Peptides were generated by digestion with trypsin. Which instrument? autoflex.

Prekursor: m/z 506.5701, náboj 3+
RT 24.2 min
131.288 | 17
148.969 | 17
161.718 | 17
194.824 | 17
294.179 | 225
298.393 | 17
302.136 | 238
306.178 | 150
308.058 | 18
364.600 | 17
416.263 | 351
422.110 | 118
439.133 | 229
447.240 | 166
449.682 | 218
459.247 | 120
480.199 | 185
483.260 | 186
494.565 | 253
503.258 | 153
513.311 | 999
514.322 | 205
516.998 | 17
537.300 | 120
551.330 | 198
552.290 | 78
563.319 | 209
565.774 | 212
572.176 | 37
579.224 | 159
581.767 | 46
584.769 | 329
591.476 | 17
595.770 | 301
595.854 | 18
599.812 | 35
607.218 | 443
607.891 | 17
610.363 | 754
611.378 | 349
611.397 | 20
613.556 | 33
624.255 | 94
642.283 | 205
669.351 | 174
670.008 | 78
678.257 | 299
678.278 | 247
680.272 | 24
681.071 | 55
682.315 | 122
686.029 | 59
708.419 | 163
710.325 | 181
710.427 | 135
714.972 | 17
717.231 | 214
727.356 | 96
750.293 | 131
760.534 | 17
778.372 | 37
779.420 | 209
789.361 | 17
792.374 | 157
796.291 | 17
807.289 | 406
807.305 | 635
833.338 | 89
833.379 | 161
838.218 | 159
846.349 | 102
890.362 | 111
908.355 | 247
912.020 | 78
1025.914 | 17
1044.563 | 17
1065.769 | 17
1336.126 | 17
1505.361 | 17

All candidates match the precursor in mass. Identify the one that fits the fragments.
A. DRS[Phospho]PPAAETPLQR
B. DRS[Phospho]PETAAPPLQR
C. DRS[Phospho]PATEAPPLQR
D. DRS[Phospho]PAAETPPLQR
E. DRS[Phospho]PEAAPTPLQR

Pick D, DRS[Phospho]PAAETPPLQR. Ion matches (b and y): 3 for A, 5 for B, 6 for C, 8 for D and 4 for E.

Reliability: 0.99
Labelled peaks: 416.263 = y(3), 513.311 = y(4), 610.363 = y(5), 439.133 = b(3), 607.218 = b(5), 678.257 = b(6), 807.305 = b(7), 908.355 = b(8), 447.240 = y(8)-H2O++, 483.260 = y(9)-NH3++, 422.110 = b(3)-NH3, 579.224 = a(5), 302.136 = internal AET